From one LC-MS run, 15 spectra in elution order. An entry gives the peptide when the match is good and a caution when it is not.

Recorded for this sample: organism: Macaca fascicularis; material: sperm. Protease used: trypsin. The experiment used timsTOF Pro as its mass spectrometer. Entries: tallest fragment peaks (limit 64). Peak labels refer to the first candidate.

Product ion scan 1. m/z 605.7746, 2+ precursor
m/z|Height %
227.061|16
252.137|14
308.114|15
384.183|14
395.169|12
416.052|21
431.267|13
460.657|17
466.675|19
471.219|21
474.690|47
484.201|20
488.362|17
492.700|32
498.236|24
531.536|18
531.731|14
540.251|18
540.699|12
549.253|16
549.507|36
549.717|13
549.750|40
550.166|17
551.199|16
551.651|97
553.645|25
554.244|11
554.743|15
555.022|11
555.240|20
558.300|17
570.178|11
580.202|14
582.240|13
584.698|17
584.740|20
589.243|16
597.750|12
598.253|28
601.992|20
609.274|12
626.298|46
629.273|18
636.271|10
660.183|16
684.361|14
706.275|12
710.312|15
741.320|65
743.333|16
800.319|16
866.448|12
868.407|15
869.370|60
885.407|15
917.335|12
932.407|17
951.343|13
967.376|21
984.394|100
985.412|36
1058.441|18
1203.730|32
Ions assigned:
498.24	y_4+
540.25	y_9-NH3++
609.27	y_5-NH3+
626.30	y_5+
741.32	y_6+
869.37	y_7+
Potential peptides:
* NLNQDQEHGR 90%
Observed mass: 1209.535 Da
Order not shown by the fragments: N1-N3, E7-R10

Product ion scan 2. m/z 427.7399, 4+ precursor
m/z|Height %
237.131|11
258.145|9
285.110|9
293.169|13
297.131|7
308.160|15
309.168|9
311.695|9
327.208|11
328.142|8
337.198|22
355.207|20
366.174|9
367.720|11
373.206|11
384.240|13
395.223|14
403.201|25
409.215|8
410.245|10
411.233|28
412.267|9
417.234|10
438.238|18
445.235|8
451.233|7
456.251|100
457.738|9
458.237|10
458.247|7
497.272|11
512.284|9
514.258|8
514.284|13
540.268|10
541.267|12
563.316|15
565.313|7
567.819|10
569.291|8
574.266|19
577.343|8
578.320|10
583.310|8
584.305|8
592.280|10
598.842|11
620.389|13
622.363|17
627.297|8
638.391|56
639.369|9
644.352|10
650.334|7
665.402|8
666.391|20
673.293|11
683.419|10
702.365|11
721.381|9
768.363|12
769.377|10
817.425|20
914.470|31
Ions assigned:
237.13	b_2-NH3+
258.15	y_2-H2O+
327.21	a_3+
337.20	b_3-H2O+
355.21	b_3+
366.17	int HVE
409.22	y_7++
438.24	b_4-H2O+
456.25	b_4+
457.74	y_8++
512.28	y_4+
563.32	b_10++
565.31	y_5-H2O+
578.32	y_10++
583.31	y_5+
598.84	b_11++
638.39	a_6+
666.39	b_6+
702.37	y_6-H2O+
817.43	y_7+
914.47	y_8+
Potential peptides:
* RPTTPIKPPHAHVEK 99%
Observed mass: 1706.930 Da
Order not shown by the fragments: R1-T3, P9-H10, H12-K15

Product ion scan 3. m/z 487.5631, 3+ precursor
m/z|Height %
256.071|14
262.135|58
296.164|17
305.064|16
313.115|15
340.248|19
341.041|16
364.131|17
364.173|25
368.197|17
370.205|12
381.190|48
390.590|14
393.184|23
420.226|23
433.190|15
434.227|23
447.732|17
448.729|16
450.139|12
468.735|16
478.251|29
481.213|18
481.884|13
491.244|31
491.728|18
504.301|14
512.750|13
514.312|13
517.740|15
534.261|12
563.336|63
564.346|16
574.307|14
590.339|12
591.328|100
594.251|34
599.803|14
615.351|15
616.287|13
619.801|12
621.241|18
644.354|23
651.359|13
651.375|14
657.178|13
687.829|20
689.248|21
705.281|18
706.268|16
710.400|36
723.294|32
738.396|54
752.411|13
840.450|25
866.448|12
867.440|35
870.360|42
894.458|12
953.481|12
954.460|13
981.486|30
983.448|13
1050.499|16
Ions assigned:
262.14	y_2+
296.16	b_5++
364.17	b_3-NH3+
381.19	b_3+
393.18	y_3+
434.23	b_7++
478.25	b_4+
481.88	parent-NH3+++
491.24	b_8++
504.30	int HRPI
514.31	int RPIF
563.34	a_5+
574.31	b_5-NH3+
591.33	b_5+
594.25	y_5+
705.28	y_6-H2O+
706.27	y_6-NH3+
710.40	a_6+
723.29	y_6+
738.40	b_6+
867.44	b_7+
870.36	y_7+
981.49	b_8+
983.45	y_8+
1050.50	b_9-H2O+
Potential peptides:
* SHRPIFENSMDK 99%
Observed mass: 1459.667 Da
Order not shown by the fragments: S1-R3, D11-K12

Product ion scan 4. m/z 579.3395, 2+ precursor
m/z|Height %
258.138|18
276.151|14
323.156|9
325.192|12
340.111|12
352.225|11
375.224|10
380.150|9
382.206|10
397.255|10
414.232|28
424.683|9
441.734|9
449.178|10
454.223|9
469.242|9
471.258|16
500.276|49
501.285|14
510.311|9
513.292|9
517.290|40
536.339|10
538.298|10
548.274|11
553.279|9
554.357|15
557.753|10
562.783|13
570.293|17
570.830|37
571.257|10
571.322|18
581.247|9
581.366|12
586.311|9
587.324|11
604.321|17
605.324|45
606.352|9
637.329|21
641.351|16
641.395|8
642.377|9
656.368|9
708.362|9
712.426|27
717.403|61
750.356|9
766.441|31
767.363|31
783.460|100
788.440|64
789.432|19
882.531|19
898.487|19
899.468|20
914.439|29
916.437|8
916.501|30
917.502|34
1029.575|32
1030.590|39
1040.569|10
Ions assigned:
258.14	y_2-H2O+
276.15	y_2+
352.23	b_3-H2O+
375.22	y_3+
517.29	y_5+
554.36	b_5+
570.83	parent-NH3++
586.31	y_6-H2O+
604.32	y_6+
641.40	b_6+
712.43	b_7+
717.40	y_7+
766.44	b_8-NH3+
783.46	b_8+
788.44	y_8+
882.53	b_9+
898.49	y_9-H2O+
899.47	y_9-NH3+
916.50	y_9+
917.50	y_9+ isotope
1029.58	y_10+
Potential peptides:
* KLQALSAAVEK 99%
Observed mass: 1156.664 Da
Order not shown by the fragments: E10-K11

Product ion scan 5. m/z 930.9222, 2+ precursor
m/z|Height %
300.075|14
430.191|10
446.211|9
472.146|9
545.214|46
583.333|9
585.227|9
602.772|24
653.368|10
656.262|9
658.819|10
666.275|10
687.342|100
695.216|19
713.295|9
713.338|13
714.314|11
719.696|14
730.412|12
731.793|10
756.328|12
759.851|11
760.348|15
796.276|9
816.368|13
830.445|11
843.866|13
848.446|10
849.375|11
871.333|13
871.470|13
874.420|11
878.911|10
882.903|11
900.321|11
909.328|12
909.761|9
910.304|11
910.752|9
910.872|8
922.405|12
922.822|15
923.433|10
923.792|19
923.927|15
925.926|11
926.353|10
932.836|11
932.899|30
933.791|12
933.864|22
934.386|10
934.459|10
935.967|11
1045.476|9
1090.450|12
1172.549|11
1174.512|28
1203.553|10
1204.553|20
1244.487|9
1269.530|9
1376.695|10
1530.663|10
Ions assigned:
430.19	b_4+
545.21	b_5+
658.82	y_11++
687.34	y_5+
756.33	b_14-NH3++
759.85	y_13++
760.35	y_13++ isotope
816.37	b_8+
922.41	parent-NH3++
1045.48	y_8+
1174.51	b_11+
1203.55	y_10+
Potential peptides:
* DLNSDIGTDKDPEQWK 90%
Observed mass: 1859.830 Da
Order not shown by the fragments: D1-N3, G7-T8, D9-D11, P12-K16

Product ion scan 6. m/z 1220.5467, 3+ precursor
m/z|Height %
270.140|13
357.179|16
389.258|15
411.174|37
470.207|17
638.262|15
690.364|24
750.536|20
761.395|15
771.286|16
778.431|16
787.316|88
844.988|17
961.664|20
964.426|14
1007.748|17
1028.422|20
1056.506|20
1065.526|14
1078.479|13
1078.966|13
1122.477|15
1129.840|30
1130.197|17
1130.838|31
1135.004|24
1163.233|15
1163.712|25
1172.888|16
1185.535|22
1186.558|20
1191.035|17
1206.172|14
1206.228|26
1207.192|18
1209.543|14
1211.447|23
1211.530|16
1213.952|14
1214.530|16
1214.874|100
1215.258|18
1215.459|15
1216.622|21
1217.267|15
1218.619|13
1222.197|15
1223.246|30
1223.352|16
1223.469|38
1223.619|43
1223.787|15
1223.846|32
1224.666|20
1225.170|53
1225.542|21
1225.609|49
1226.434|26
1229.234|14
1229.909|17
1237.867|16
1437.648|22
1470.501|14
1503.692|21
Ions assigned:
411.17	b_3+
638.26	b_6-H2O+
787.32	b_7+
1028.42	b_18++
1214.87	parent-NH3+++
Potential peptides:
* C[+57.0215]IHSSAMPQNYQDSLGHEVIVNNQC[+57.0215]STNSLQK 60%
* another sequence or form 40%
Observed mass: 3658.618 Da

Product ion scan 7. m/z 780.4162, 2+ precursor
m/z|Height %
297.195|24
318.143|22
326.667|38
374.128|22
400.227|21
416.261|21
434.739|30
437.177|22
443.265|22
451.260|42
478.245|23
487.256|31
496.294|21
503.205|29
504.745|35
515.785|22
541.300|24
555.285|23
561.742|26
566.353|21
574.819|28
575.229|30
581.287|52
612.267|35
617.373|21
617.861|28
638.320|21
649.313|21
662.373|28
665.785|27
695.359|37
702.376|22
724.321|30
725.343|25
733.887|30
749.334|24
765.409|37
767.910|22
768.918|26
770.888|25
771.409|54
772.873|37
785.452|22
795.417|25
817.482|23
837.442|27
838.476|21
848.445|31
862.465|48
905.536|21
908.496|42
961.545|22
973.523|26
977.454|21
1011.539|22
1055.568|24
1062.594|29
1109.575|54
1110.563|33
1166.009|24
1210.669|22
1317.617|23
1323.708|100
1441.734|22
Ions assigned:
451.26	b_4+
555.29	y_10++
581.29	y_5+
662.37	y_12++
765.41	b_7+
771.41	parent-H2O++
795.42	y_7+
848.45	b_8-H2O+
908.50	y_8+
961.55	b_9-H2O+
1062.59	b_10-H2O+
1109.58	y_10+
1323.71	y_12+
Potential peptides:
* HVTISNITLTFEGK 90%
Observed mass: 1558.818 Da
Order not shown by the fragments: H1-V2, T3-I4, S5-N6, T8-L9, T10-K14

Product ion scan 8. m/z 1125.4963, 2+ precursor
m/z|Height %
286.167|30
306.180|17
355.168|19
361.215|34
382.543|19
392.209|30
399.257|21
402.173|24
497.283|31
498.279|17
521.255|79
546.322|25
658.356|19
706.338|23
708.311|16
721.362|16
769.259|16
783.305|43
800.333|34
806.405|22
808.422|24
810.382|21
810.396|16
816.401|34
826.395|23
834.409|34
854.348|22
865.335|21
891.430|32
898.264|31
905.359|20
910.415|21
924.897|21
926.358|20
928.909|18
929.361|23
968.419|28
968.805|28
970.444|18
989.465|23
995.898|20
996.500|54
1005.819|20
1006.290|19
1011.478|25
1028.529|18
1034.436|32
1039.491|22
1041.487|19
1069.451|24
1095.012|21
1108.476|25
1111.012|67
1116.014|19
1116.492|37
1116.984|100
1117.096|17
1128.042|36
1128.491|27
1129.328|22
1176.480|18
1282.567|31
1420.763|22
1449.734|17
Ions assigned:
392.21	y_4+
399.26	b_4+
521.26	y_5+
546.32	b_5+
706.34	b_6+
721.36	y_7+
816.40	b_7-H2O+
834.41	b_7+
891.43	b_8+
926.36	y_16++
968.42	y_9+
1116.49	parent-H2O++
1116.98	parent-NH3++
1282.57	b_11+
Potential peptides:
* LATIFC[+57.0215]QGFEDC[+57.0215]SSIESSAK 90%
Observed mass: 2248.978 Da
Order not shown by the fragments: L1-I4, F9-D11, C12-S13, S14-I15, S17-K20

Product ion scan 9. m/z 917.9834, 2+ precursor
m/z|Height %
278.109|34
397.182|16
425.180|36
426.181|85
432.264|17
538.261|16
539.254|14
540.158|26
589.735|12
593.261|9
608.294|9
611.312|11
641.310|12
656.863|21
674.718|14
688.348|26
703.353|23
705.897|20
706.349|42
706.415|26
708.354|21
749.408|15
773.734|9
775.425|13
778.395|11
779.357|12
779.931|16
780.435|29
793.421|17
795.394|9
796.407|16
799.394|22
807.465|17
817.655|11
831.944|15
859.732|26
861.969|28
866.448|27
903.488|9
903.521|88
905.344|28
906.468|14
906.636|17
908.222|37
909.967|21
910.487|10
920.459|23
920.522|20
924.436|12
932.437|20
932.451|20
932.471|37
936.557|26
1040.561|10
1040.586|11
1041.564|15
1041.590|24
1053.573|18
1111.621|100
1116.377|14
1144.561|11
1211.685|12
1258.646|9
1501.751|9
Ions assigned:
278.11	b_2+
397.18	a_3+
425.18	b_3+
538.26	b_4+
705.90	y_13++
706.35	b_6-H2O+
795.39	b_7+
903.52	y_8+
932.47	b_8+
1040.59	y_9+
1111.62	y_10+
Potential peptides:
* NYFISVAHPNLFIATK 90%
Observed mass: 1833.952 Da
Order not shown by the fragments: N1-Y2, S5-V6, P9-K16

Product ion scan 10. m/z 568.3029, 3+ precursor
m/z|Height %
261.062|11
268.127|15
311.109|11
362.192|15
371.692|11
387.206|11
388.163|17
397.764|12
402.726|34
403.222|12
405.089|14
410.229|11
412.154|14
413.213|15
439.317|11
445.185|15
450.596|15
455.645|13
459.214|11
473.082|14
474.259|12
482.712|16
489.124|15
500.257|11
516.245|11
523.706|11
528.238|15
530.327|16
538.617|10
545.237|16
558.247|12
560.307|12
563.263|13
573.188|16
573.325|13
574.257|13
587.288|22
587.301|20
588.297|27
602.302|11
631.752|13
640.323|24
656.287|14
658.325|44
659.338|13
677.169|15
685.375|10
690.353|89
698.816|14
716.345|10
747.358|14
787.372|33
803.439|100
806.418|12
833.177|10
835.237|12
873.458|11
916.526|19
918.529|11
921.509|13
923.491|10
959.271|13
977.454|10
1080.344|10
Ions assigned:
387.21	int ILC[+57.0215]
388.16	int LC[+57.0215]N
445.19	int C[+57.0215]NIG
516.25	int EILC[+57.0215]
530.33	y_5+
587.29	b_10++
587.30	b_5+
640.32	b_6-H2O+
658.33	b_6+
690.35	y_6+
787.37	b_7+
803.44	y_7+
916.53	y_8+
Potential peptides:
* SKEEIAEILC[+57.0215]NIGVK 90%
Observed mass: 1701.887 Da
Order not shown by the fragments: S1-I5, N11-K15

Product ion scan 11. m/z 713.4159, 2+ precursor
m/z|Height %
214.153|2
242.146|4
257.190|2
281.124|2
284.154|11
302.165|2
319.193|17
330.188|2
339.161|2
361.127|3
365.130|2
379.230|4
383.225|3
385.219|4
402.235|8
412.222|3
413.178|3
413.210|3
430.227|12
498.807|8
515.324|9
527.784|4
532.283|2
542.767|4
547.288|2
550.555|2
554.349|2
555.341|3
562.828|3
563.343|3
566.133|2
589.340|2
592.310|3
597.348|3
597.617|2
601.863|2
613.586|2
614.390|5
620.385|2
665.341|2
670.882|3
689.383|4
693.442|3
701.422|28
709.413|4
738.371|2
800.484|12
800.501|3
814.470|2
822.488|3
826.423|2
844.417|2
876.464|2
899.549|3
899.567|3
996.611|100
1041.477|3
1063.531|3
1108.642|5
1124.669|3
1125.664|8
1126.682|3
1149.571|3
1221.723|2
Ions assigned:
214.15	int LQ-CO
242.15	int LQ
284.15	b_3-H2O+
302.17	b_3+
383.23	int PVVS
385.22	y_3-NH3+
402.24	y_3+
412.22	b_4-H2O+
430.23	b_4+
498.81	y_9++
515.32	y_4+
562.83	y_10++
614.39	y_5+
701.42	y_6+
800.50	y_7+
899.57	y_8+
996.61	y_9+
1124.67	y_10+
Potential peptides:
* TSLQPVVSVLNIR 99%
Observed mass: 1424.817 Da
Order not shown by the fragments: T1-L3, N11-R13

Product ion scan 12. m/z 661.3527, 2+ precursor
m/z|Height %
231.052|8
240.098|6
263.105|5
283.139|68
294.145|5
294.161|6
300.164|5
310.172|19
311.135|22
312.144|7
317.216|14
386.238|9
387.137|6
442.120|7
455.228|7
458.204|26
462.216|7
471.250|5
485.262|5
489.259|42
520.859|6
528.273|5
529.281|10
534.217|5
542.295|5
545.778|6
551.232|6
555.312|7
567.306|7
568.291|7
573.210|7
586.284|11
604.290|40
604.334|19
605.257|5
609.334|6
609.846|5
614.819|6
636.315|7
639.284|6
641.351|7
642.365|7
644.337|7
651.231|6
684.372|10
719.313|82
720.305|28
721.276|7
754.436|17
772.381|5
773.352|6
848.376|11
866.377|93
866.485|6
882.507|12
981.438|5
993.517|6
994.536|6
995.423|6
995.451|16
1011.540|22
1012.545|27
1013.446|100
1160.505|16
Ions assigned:
294.15	b_3-NH3+
310.17	y_2+
528.27	y_4+
551.23	b_5-NH3+
604.33	y_10++
641.35	y_5+
754.44	y_6+
882.51	y_7+
993.52	y_8-H2O+
994.54	b_9-H2O+
1011.54	y_8+
1012.55	b_9+
Potential peptides:
* NPVEQLLFAYK 90%
Observed mass: 1320.691 Da
Order not shown by the fragments: P2-V3, F8-A9, Y10-K11

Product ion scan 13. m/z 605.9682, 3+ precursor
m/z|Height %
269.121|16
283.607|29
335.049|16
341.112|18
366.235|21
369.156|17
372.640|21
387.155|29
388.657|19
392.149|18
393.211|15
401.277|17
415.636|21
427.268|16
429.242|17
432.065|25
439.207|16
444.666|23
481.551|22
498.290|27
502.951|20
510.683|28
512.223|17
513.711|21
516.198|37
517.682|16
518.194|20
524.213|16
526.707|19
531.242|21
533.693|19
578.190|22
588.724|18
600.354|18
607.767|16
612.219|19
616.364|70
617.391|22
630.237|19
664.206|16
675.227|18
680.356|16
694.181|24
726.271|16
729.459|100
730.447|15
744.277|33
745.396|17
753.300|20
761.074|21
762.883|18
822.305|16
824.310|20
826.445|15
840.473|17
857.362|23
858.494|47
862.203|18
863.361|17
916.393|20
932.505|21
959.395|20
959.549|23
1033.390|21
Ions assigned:
612.22	b_5-H2O+
630.24	b_5+
726.27	b_6-H2O+
729.46	y_6+
744.28	b_6+
857.36	b_7+
858.49	y_7+
959.55	y_8+
Potential peptides:
* QEQEDNLTEITNLLR 90%
Observed mass: 1814.883 Da
Order not shown by the fragments: Q1-D5, I10-R15

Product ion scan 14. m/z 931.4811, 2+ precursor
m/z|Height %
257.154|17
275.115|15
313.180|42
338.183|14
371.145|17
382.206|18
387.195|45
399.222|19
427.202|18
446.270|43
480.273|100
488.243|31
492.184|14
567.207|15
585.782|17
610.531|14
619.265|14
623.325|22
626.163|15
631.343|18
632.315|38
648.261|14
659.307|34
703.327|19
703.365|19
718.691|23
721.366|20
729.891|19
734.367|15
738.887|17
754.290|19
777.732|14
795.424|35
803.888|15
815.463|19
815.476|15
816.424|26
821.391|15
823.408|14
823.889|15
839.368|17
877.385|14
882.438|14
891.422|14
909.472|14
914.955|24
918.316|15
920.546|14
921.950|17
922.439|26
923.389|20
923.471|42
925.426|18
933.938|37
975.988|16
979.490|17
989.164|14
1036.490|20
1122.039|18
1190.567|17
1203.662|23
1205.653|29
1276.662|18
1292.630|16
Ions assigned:
387.20	b_3+
480.27	y_4+
488.24	b_4+
659.31	b_6+
729.89	y_14-NH3++
920.55	y_8+
1203.66	y_11+
Potential peptides:
* SWITNGPDADVLIVYAK 90%
Observed mass: 1860.948 Da
Order not shown by the fragments: S1-I3, N5-G6, P7-A9, D10-I13, V14-K17

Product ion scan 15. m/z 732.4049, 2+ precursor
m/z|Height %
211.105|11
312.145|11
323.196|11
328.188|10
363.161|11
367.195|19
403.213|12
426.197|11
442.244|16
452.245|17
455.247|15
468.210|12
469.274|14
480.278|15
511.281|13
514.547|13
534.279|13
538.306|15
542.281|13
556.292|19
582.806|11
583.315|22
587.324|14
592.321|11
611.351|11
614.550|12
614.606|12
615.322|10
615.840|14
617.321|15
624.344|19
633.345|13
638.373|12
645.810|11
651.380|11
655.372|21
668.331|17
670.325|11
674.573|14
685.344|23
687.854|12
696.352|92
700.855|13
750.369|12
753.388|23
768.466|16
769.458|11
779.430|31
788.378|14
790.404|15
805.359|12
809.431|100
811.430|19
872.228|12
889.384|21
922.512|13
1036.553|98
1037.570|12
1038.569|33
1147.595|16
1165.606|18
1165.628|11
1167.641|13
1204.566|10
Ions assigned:
367.20	y_3+
469.27	int QNLL
480.28	y_4+
542.28	b_5+
582.81	y_10++
655.37	b_6+
696.35	y_6+
768.47	b_7+
809.43	y_7+
922.51	y_8+
1036.55	y_9+
1147.60	y_10-NH3+
Potential peptides:
* VTVQNLLSELYGK 99%
Observed mass: 1462.795 Da
Order not shown by the fragments: V1-V3, S8-E9, Y11-K13